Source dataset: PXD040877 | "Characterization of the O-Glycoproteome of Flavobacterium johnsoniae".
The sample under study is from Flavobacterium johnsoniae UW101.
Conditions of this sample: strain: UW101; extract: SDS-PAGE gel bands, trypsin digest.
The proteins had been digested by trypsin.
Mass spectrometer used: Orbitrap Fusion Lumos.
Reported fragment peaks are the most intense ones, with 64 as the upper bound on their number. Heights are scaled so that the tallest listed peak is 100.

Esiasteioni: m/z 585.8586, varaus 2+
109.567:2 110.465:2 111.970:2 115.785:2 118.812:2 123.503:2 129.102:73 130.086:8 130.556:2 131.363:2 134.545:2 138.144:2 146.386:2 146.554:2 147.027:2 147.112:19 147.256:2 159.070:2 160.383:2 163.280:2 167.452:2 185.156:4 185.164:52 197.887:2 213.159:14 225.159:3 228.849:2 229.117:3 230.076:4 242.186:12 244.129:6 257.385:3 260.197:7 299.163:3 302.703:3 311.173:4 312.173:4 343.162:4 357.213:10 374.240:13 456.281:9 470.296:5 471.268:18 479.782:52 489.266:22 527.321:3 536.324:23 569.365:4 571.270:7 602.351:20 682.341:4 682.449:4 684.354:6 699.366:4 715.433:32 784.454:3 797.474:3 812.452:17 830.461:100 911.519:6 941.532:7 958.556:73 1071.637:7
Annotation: 147.11 y1 +K, 260.20 y2 +I, 374.24 y3 +N, 489.27 y4 +D, 602.35 y5 +I, 715.43 y6 +L, 830.46 y7 +D, 958.56 y8 +K, 479.78 y8++, 1071.64 y9 +L, 536.32 y9++, 213.16 b2 +VL, 456.28 b4 +KD, 569.37 b5 +L, 682.45 b6 +I, 797.47 b7 +D, 911.52 b8 +N, 129.10 y1-H2O, 130.09 y1-NH3, 242.19 y2-H2O, 357.21 y3-NH3, 812.45 y7-H2O, 941.53 y8-NH3, 471.27 y8-NH3++, 527.32 y9-H2O++, 185.16 a2, 229.12 DL internal, 230.08 DN internal, 244.13 KD internal, 343.16 IDN internal, 470.30 LKDL internal
First choice: VLKDLIDNIK - 0.99
Formula: C53H95N13O16; Species: Flavobacterium johnsoniae; Precursor neutral mass: 1169.703 Da